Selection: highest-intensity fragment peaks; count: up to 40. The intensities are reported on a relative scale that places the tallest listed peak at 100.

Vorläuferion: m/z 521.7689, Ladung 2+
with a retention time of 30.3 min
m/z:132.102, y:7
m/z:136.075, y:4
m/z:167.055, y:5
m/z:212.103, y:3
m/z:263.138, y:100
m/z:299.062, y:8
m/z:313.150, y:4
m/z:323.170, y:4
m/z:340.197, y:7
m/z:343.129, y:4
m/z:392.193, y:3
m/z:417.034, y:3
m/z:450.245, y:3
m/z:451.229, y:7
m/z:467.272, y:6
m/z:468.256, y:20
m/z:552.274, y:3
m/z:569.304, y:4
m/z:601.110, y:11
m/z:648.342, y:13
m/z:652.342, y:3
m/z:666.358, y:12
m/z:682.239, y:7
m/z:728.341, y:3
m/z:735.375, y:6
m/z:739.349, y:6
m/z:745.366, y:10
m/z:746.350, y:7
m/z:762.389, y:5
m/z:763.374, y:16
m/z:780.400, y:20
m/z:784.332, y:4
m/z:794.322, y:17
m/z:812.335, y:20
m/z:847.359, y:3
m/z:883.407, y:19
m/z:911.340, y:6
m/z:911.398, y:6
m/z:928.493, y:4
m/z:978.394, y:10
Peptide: NPKQPTNPF
Confidence: firm
Other contenders: none close
Elemental formula: C47H71N13O14
Bonds covered: 6 of 8
Measured neutral mass: 1041.523 Da
Fragment assignments:
| m/z | ion |
|---|---|
| 263.14 | y2 |
| 780.40 | b7 |
| 468.26 | b4 |
| 763.37 | b7-NH3 |
| 648.34 | b6-H2O |
| 666.36 | b6 |
| 451.23 | b4-NH3 |
| 340.20 | b3 |
| 762.39 | b7-H2O |
| 928.49 | y8 |
| 323.17 | b3-NH3 |
| 313.15 | int(PTN) |
| 450.25 | b4-H2O |
| 212.10 | b2 |

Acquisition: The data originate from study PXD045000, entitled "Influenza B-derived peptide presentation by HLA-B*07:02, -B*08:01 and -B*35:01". The sample material stems from Homo sapiens. Sample conditions: strain: C1R.B*07:02; material: B-lymphoblastoid cells; genotype: transfected with HLA-B*07:02; treatment: uninfected; extract: HLA class I peptides immunopurified with W6/32 antibody; fraction: pool 2. Enzyme: none (no digestion step). Data were collected on Q Exactive.